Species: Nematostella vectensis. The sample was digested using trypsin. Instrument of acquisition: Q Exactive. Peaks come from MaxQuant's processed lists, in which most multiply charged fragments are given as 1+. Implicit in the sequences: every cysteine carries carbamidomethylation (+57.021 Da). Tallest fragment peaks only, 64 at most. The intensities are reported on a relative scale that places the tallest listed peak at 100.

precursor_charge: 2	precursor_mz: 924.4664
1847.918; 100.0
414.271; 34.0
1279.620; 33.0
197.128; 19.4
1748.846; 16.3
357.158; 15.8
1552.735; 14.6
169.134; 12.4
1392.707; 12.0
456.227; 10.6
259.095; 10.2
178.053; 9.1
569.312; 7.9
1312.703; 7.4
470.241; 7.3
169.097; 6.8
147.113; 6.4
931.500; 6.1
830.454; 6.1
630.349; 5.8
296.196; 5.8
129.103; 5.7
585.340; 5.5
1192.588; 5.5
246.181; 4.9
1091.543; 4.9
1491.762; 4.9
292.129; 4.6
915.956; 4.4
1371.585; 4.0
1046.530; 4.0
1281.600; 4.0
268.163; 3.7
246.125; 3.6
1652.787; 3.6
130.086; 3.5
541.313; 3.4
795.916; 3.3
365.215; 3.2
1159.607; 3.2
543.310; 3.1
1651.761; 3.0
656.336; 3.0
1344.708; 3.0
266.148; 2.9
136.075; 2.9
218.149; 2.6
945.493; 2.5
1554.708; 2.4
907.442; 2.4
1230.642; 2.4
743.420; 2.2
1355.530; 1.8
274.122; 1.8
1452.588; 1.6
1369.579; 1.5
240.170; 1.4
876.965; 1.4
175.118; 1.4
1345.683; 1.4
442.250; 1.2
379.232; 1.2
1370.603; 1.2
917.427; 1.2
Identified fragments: y1 +K at 147.113; y2 +V at 246.181; y4 +PA at 414.271; y5 +E at 543.310; y6 +S at 630.349; y8 +SL at 830.454; y9 +T at 931.500; y10 +C at 1091.543; y11 +T at 1192.588; y12 +S at 1279.620; y13 +I at 1392.707; y14 +C at 1552.735; y16 +PV at 1748.846; b2 +VP at 197.128; b3 +V at 296.196; b4 +C at 456.227; b5 +I at 569.312; b6 +S at 656.336; b8 +TC at 917.427; y1-H2O at 129.103; y1-NH3 at 130.086; a2 at 169.134; a5 at 541.313; precursor-NH3^2 at 915.956; precursor at 1847.918; PA internal at 169.097; CI-CO internal at 246.125; PAV internal at 268.163; CI internal at 274.122; PVC internal at 357.158; PVCI internal at 470.241
Best candidate: VPVCISTCTSLSEPAVK
How sure: 0.99
Elemental formula: C78H134N20O27S2 | Bond coverage: 14 of 16 | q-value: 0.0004 | Species: Nematostella vectensis | Precursor neutral mass: 1846.918 Da | Order not shown by the fragments: S10-L11, P14-A15